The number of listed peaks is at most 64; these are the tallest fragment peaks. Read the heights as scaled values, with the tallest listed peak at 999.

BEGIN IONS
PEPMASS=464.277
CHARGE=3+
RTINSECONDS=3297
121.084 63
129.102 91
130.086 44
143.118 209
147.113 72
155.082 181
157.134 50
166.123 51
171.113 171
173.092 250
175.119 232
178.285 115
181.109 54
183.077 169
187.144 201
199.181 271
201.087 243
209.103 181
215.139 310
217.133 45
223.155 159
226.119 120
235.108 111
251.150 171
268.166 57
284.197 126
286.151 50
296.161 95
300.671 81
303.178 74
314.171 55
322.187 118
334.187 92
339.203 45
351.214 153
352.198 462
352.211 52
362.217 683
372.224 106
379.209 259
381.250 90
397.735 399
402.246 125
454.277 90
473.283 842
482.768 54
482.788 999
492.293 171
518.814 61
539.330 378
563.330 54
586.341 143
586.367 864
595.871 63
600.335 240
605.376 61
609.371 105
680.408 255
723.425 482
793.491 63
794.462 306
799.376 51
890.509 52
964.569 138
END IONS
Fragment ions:
y1 175.119
y2 303.178
y3 402.246
y4 473.283
y5 586.367
y6 723.425
y6²⁺ 362.217
y7 794.462
y7²⁺ 397.735
y8²⁺ 454.277
y9 964.569
y9²⁺ 482.788
y10²⁺ 539.330
y11²⁺ 595.871
b2 201.087
b3 314.171
y2-NH3 286.151
b2-H2O 183.077
b3-H2O 296.161
a2 173.092
int. IG-CO 143.118
int. IG 171.113
int. AH-CO 181.109
int. AH 209.103
int. HI-CO 223.155
int. HI 251.150
int. LIG 284.197
int. LAH 322.187
int. GLAH 379.209
Possible peptides:
- EALIGLAHIAVQR (99%)
Mods: none | Matched intensity: 66% | Backbone bonds with an ion: 11 of 12 | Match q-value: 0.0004 | Protein match: Octaprenyl diphosphate synthase (ispB, P0AD57) | Position in protein: 309-321 | Neutral mass: 1389.809 Da | Residues the ladder does not order: E1-A2

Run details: Taxonomy: Escherichia coli. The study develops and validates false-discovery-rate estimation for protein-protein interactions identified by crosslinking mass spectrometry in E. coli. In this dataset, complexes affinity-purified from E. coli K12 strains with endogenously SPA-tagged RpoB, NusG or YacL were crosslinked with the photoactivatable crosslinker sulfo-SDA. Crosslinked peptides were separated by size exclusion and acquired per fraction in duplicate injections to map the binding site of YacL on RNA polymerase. Experimental condition: run type: fraction series; strain: K12; material: affinity pull-down eluate from cell lysate; genotype: SPA-tagged nusG; treatment: anti-FLAG pull-down, bait NusG; extract: sulfo-SDA crosslinked tryptic peptides, peptide size exclusion fraction; fraction: SEC fraction 10. The digesting enzyme was trypsin. These spectra were measured on Orbitrap Fusion Lumos.